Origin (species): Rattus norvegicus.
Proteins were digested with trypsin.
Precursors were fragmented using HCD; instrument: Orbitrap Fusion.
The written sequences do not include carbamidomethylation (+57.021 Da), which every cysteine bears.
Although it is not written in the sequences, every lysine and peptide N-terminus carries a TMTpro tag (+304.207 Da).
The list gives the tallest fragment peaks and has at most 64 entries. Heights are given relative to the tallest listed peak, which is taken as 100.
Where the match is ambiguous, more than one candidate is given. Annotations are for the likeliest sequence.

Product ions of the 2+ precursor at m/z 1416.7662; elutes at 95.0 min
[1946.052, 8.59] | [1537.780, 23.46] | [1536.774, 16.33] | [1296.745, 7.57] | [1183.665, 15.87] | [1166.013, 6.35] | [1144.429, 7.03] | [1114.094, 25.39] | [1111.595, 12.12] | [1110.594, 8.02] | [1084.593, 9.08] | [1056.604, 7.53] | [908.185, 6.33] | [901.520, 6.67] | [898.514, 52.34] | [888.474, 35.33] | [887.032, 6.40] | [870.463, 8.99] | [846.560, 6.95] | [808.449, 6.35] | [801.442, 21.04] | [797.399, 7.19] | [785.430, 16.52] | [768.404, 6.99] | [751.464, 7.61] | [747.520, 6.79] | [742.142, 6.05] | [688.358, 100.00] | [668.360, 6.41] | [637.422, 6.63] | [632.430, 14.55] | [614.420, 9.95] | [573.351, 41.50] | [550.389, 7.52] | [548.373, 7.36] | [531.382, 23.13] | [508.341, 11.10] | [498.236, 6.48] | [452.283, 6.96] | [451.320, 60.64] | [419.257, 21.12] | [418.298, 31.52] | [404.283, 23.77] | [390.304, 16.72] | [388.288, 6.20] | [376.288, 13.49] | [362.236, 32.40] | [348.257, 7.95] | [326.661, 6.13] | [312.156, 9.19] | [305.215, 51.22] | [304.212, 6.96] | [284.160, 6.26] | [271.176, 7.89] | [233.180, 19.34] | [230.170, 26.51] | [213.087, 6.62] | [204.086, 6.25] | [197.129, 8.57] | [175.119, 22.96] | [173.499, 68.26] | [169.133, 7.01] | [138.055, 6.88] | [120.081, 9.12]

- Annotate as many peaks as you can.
  175.119 -> y1, 573.351 -> y4, 785.430 -> y6, 898.514 -> y7, 1110.594 -> y9, 1536.774 -> y13, 362.236 -> b1, 419.257 -> b2, 688.358 -> b5, 801.442 -> b6, 888.474 -> b7, 1084.593 -> b9, 1183.665 -> b10, 1296.745 -> b11, 271.176 -> y2-NH3, 768.404 -> y6-NH3, 870.463 -> b7-H2O, 1056.604 -> a9, 284.160 -> int(SPV), 312.156 -> int(PDV), 498.236 -> int(PDVW), 305.215 -> whole tag, 1537.780 -> y13 iso1

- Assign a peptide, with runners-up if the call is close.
  GGPGDISPVVLPNSQPDLPDVWLR, probability 99%

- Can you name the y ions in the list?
  y1, y4, y6, y7, y9 and y13.

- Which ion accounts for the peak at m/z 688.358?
  What appears at m/z 688.358 is b5, namely the first 5 residues (GGPGD), charge 1+.

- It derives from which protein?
  Protein dispatched homolog 2 (Disp2, D3ZBZ6), residues 1312 to 1335 (other genes whose proteins hold it: 1).